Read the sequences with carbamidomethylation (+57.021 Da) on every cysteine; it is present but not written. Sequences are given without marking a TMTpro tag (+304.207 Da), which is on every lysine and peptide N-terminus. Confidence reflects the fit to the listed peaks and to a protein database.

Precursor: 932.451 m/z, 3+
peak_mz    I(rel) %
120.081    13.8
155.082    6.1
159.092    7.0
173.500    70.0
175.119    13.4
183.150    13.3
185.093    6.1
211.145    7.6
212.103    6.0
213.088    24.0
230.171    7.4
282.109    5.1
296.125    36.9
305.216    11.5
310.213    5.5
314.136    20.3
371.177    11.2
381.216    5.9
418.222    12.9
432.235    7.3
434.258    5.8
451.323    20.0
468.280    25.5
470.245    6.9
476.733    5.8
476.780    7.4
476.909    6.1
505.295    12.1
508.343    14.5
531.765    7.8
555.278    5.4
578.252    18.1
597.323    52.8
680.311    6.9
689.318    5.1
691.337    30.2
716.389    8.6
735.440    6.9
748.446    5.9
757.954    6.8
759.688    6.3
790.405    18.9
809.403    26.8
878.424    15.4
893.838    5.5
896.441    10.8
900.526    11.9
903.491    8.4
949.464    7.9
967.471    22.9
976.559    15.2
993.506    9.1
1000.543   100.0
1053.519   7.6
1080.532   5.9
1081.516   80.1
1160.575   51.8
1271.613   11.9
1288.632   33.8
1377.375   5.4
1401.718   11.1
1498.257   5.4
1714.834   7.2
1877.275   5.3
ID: YEPDSANPDTLQCPIVLCGWR (99%)
Molecular formula: C116[13C]7H188N30[15N]2O38S2
Cleavages seen: 16 of 20
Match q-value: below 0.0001
Protein match: RNA cytosine C(5)-methyltransferase NSUN2 (Nsun2, Q1HFZ0)
Organism: Mus musculus
Precursor neutral mass: 2794.331 Da
Order not fixed by the main ion series: P3-D4, P8-T10, G19-W20
Annotated peaks: y1 (175.119); y3 (418.222); y4 (578.252); y5 (691.337); y6 (790.405); y7 (903.491); y8 (1000.543); y9 (1160.575); y10 (1288.632); y11 (1401.718); y14 (1714.834); b1 (468.280); b2 (597.323); b4 (809.403); b5 (896.441); b6 (967.471); b7 (1081.516); y10-17 (1271.613); b5-18 (878.424); b6-18 (949.464); a7 (1053.519); internal-PI-28 (183.150); internal-PD-28 (185.093); internal-PI (211.145); internal-NP (212.103); internal-PD (213.088); internal-PDT-18 (296.125); internal-PIV (310.213); internal-PDT (314.136); internal-CPI (371.177); internal-CPIV (470.245); internal-PDTLQ (555.278); Imm-W (159.092); whole tag (305.216)

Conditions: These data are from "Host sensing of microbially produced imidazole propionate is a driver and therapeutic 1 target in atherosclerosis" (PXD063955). The sample was sourced from Mus musculus. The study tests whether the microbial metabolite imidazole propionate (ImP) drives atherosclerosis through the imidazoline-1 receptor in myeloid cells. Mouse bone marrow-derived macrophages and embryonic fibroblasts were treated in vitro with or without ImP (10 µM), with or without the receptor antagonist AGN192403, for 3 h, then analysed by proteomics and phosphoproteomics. Cleaved with trypsin. Spectra were recorded on Orbitrap Fusion using HCD fragmentation.